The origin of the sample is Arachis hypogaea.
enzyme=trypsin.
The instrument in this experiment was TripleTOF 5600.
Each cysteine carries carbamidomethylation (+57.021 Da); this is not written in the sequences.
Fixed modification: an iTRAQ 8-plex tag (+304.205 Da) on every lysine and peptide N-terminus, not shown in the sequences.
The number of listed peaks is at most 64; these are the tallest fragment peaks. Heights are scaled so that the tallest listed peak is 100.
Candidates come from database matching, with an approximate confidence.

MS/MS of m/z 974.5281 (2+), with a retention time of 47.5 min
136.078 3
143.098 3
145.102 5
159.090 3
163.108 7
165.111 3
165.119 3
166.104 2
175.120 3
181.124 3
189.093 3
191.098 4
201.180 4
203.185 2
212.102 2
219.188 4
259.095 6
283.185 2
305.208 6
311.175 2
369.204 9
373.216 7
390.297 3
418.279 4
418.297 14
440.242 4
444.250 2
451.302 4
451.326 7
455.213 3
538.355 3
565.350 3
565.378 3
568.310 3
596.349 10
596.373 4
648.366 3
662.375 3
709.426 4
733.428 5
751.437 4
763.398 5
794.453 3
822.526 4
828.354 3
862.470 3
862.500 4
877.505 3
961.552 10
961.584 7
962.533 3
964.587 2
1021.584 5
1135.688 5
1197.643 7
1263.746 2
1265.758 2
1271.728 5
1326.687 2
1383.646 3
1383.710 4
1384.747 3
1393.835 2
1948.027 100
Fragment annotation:
mz,ion
175.120,y1
662.375,y6
1197.643,y11
1326.687,y12
1383.710,y13
418.297,b1
565.378,b2
751.437,b4
733.428,b4-H2O
136.078,imm(Y)
Ranked matches:
- IFGEYGTITSAVVMR (prob. 90%)
Modified residues: only the fixed ones
Chemical formula: C81[13C]7H142N21[15N]O25S
Calculated mass: 1947.0442 Da
Precursor mass error: -1.3 ppm
Explained intensity: 13%
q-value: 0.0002
Measured neutral mass: 1947.042 Da